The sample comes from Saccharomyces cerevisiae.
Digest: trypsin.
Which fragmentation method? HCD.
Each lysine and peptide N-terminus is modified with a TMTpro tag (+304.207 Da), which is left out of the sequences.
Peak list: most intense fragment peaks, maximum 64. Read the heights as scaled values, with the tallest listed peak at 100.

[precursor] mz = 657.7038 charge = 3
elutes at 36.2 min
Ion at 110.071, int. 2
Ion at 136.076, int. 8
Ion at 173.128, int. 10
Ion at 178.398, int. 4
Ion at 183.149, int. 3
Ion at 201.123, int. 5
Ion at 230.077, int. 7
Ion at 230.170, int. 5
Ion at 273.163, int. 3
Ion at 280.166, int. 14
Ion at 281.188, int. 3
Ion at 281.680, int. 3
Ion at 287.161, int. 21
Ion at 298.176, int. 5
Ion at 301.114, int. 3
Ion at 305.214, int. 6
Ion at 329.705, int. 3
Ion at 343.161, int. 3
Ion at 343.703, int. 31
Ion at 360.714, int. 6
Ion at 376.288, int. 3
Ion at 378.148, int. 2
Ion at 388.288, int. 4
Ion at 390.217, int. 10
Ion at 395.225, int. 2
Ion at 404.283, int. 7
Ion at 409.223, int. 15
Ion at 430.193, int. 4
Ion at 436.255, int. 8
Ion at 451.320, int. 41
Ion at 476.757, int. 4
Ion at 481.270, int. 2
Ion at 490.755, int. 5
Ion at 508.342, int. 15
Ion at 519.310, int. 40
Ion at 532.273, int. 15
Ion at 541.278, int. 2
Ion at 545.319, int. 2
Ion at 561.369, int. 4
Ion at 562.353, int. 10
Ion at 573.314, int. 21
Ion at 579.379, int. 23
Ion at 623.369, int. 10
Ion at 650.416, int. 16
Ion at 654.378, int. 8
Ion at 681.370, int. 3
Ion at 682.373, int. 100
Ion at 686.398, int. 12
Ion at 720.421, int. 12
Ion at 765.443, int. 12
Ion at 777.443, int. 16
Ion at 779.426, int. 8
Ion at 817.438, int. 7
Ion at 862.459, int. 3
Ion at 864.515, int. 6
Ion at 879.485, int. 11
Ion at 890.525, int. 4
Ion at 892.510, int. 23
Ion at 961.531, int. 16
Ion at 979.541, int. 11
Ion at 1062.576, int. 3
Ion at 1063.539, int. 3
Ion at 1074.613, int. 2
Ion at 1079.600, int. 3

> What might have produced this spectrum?
* VDYPISLNDAQK (almost certain)

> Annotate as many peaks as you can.
Imm-Y 136.076
int. IS-CO 173.128
int. IS 201.123
int. ND 230.077
int. PIS-H2O 280.166
y2-NH3++ 281.680
int. PIS 298.176
int. NDA 301.114
whole tag 305.214
int. LND 343.161
a1+ 376.288
b1+ 404.283
int. SLND 430.193
y1+ 451.320
b2+ 519.310
y2-H2O+ 561.369
y2-NH3+ 562.353
y2+ 579.379
y3+ 650.416
a3+ 654.378
b3+ 682.373
y4+ 765.443
b4+ 779.426
y5-NH3+ 862.459
a5+ 864.515
y5+ 879.485
b5+ 892.510
b6-H2O+ 961.531
b6+ 979.541
y7-NH3+ 1062.576
b7-H2O+ 1074.613
y7+ 1079.600
Likely co-fragmented peptide: MHLMYTLGPDGK, charge 3, m/z 657.69; its peaks: y2+ 508.342, b2+ 573.314, y3+ 623.369, b3+ 686.398, y4+ 720.421, y5+ 777.443, b4+ 817.438, y6+ 890.525